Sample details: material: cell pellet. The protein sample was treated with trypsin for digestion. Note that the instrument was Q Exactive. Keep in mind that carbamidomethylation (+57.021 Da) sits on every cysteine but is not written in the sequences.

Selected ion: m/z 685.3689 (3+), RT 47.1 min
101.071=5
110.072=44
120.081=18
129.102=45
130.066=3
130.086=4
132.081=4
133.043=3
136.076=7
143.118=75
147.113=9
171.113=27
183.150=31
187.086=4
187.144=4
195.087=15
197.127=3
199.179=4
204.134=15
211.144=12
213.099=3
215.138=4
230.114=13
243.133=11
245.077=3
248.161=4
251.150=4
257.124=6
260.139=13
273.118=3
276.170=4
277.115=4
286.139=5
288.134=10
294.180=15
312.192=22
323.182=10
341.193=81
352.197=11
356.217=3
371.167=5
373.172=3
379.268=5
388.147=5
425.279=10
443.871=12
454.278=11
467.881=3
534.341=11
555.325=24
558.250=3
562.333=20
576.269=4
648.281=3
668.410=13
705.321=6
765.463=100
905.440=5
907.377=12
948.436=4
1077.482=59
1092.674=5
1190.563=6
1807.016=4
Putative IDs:
1. AVDSGQFKDEIVPITIHGK (prob. 99%)
Mods: none
Calculated monoisotopic mass: 2053.0844 Da
Explained intensity: 83%
Backbone bonds with an ion: 15 of 18
Observed mass: 2053.085 Da
Residues whose order the peaks leave open: A1-V2, G5-Q6, K8-D9
Identified fragments:
101.071,Q immonium
110.072,H immonium
120.081,F immonium
129.102,y1-H2O
130.086,y1-NH3
143.118,a2
147.113,y1
171.113,b2
183.150,internal PI-CO
187.144,internal IT-CO
195.087,internal HG
197.127,internal VP
204.134,y2
211.144,internal PI
215.138,internal IT
243.133,internal EI
245.077,internal DE
251.150,internal IH
273.118,internal SGQ
276.170,internal FK
286.139,b3
294.180,internal PIT-H2O
312.192,internal PIT
323.182,y3-H2O
341.193,y3
352.197,internal TIH
373.172,b4
388.147,internal DSGQ
425.279,internal PITI
454.278,y4
555.325,y5
558.250,b6
562.333,internal PITIH
668.410,y6
705.321,b7
765.463,y7
948.436,b9
1077.482,b10
1190.563,b11